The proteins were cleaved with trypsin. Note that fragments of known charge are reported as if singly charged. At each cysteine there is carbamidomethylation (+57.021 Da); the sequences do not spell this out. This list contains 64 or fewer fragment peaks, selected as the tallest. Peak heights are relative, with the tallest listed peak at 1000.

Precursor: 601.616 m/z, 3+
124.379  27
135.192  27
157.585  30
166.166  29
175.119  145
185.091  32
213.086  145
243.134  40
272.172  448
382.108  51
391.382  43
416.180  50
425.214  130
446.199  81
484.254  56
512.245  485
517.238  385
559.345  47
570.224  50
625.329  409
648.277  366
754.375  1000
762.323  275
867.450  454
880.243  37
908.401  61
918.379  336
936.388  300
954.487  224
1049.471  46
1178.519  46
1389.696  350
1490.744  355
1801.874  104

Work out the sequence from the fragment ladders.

The neutral mass calculated from the precursor m/z 601.616 and charge 3+ is 1801.826 Da.

Starting from water plus a proton (19.018), the y series reads from the C-terminus:
y1 175.119: +156.101 = R
y3 425.214: +250.095 = a gap that could be S + Y
y4 512.245: +87.031 = S
y5 625.329: +113.084 = L/I
y6 754.375: +129.046 = E
y7 867.450: +113.075 = L/I
y8 954.487: +87.037 = S
Delta mass, final y ion to intact peptide (MH+): 848.35 = a gap that this step does not resolve

Stepping through the b ions from the N-terminus, beginning from a proton (1.007):
b ion 446.199: +445.192 = a gap that this step does not resolve
b ion 517.238: +71.039 = A
b ion 648.277: +131.039 = M
b ion 762.323: +114.046 = N
b ion 936.388: +174.065 = perhaps S + S
b ion 1049.471: +113.083 = L/I
b ion 1178.519: +129.048 = E

Across the two ladders, b 762.323 to the complement of y 954.487: 87.03 = S

The steps fix <445.192>AMNSSLELS<250.095>R, where a mass stands for residues that they leave open. I and L are not distinguished.

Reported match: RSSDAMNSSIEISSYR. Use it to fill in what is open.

The gap of 445.192 is RSSD, calculated 445.192.
The gap of 250.095 is SY, calculated 250.095.
Total: 1801.826 Da calculated, 1801.826 Da from the precursor.

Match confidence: confident
Peak assignments:
175.119: y1+
243.134: internal-IE
416.180: b8-H2O++
425.214: y3+
446.199: b4+
512.245: y4+
517.238: b5+
625.329: y5+
648.277: b6+
754.375: y6+
762.323: b7+
867.450: y7+
918.379: b9-H2O+
936.388: b9+
954.487: y8+
1049.471: b10+
1178.519: b11+